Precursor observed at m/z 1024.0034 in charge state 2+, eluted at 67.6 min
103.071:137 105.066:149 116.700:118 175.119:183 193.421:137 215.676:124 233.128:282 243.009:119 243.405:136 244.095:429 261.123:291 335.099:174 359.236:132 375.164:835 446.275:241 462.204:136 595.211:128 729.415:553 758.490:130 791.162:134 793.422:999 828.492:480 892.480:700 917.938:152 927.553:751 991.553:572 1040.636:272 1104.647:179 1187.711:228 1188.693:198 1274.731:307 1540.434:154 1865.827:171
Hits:
  SC[+57.0215]SPYNSFIVVSM[+15.9949]LSAIR	confident
Modified residues: carbamidomethylation on C2 and oxidation on M13; Bonds covered: 9 of 17; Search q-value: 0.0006; Protein match: Low-density lipoprotein receptor-related protein 2 (LRP2, P98164); Location: 2057-2074; Organism: Homo sapiens; Order not shown by the fragments: S1-S3, P4-Y5, N6-F8, S12-L14, A16-I17
Labelled peaks:
103.071 137 unassigned
105.066 149 unassigned
116.700 118 unassigned
175.119 183 y1
193.421 137 unassigned
215.676 124 unassigned
233.128 282 unassigned
243.009 119 unassigned
243.405 136 unassigned
244.095 429 unassigned
261.123 291 unassigned
335.099 174 b3
359.236 132 y3
375.164 835 internal PYN
446.275 241 y4
462.204 136 unassigned
595.211 128 b5
729.415 553 y7-CH4SO
758.490 130 unassigned
791.162 134 unassigned
793.422 999 y7
828.492 480 y8-CH4SO
892.480 700 y8
917.938 152 unassigned
927.553 751 y9-CH4SO
991.553 572 y9
1040.636 272 y10-CH4SO
1104.647 179 y10
1187.711 228 y11-CH4SO
1188.693 198 unassigned
1274.731 307 y12-CH4SO
1540.434 154 unassigned
1865.827 171 unassigned

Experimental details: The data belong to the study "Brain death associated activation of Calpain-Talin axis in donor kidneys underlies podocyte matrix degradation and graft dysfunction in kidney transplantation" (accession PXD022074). The specimen is from Homo sapiens. Experimental condition: run type: fraction series; material: kidney cortex biopsy, pooled; fraction: gel slice 02. Cleaved with trypsin. Spectrometer: Q Exactive HF.